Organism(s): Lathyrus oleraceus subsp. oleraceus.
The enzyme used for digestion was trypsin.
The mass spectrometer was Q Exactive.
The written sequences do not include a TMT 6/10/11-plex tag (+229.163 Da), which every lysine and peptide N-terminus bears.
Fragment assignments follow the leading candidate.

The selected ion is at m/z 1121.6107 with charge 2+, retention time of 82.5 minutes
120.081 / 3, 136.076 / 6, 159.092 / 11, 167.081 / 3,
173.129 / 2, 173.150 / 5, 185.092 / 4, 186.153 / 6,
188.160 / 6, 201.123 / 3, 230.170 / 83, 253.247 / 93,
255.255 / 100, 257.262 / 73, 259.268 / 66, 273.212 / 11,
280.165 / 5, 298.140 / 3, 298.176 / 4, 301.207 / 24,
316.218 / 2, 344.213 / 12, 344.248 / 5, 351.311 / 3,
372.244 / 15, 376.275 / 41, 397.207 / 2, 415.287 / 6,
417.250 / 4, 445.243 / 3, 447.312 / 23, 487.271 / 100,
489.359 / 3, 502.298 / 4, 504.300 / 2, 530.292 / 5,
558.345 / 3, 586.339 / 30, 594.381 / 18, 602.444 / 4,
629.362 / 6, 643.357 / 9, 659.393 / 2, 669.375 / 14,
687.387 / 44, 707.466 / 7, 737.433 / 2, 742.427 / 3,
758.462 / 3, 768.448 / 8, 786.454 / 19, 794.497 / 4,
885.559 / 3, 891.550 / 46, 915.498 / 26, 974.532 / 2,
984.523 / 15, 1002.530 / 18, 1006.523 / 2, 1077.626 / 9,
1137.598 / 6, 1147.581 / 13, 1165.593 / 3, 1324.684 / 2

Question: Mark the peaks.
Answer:
376.28: y1
447.31: y2
594.38: y3
707.47: y4
794.50: y5
891.55: y6
1077.63: y7
301.21: b1
372.24: b2
487.27: b3
586.34: b4
687.39: b5
786.45: b6
915.50: b7
1002.53: b8
1165.59: b9
669.38: b5-H2O
768.45: b6-H2O
984.52: b8-H2O
1147.58: b9-H2O
273.21: a1
344.25: a2
558.35: a4
659.39: a5
758.46: a6
974.53: a8
1137.60: a9
167.08: internal PS-H2O
173.13: internal VT-CO
185.09: internal PS
201.12: internal VT
280.17: internal PSL-H2O
298.18: internal PSL
445.24: internal PSLF
120.08: F immonium
136.08: Y immonium
159.09: W immonium
230.17: intact tag

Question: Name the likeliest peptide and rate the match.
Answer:
- AADVTVESYWPSLFAK	0.99

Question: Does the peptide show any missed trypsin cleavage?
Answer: It has none.

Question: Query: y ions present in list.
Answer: y1, y2, y3, y4, y5, y6 and y7.

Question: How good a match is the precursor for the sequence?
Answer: The error is -0.8 ppm, given a calculated m/z of 1121.6116.